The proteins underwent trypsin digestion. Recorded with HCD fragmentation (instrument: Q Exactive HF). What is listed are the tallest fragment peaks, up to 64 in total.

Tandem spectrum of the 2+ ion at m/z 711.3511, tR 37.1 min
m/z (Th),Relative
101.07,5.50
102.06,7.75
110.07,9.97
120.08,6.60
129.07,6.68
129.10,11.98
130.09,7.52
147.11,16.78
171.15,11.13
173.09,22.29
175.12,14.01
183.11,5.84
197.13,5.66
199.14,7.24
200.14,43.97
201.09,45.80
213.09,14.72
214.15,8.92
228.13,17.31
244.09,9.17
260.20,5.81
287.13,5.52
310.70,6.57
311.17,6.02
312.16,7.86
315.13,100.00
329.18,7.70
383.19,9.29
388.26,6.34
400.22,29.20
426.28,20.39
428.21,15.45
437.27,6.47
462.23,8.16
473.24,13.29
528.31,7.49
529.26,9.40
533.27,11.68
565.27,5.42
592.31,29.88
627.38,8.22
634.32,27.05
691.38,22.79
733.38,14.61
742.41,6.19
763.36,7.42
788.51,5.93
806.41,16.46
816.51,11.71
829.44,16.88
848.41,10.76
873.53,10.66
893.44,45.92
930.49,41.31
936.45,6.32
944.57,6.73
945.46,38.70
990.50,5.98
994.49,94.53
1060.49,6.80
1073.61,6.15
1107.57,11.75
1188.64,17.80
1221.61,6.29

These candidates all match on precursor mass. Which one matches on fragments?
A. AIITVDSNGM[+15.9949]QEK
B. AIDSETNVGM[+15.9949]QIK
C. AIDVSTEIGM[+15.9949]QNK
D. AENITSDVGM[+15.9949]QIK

Option D. Tally of matched b and y ions: 1 for A, 5 for B, 3 for C and 14 for D.

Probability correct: 0.99
Fragment annotation: Q immonium at 101.07; E immonium at 102.06; y(1)-H2O at 129.10; y(1)-NH3 at 130.09; y(1) at 147.11; a(2) at 173.09; internal NI-CO at 200.14; b(2) at 201.09; internal NI at 228.13; internal EN at 244.09; y(2) at 260.20; a(3) at 287.13; internal NIT-H2O at 311.17; b(3) at 315.13; internal NIT at 329.18; y(3) at 388.26; a(4) at 400.22; b(4) at 428.21; y(5)-CH4SO at 528.31; b(5) at 529.26; y(5) at 592.31; y(6)-CH4SO at 627.38; y(6) at 691.38; y(7)-CH4SO at 742.41; y(7) at 806.41; y(8)-CH4SO at 829.44; y(8) at 893.44; y(9)-CH4SO at 930.49; y(9) at 994.49; y(10) at 1107.57; y(11) at 1221.61
Another precursor seems to contribute: VVARPPPVGAEDPDVTASAER/3 at m/z 711.70, with y(1) at 175.12; b(2) at 199.14; b(4) at 426.28; y(4) at 462.23; y(5) at 533.27; y(6) at 634.32; y(7) at 733.38; b(8) at 816.51; y(8) at 848.41; b(9) at 873.53; b(10) at 944.57; y(9) at 945.46; y(10) at 1060.49; b(11) at 1073.61; b(12) at 1188.64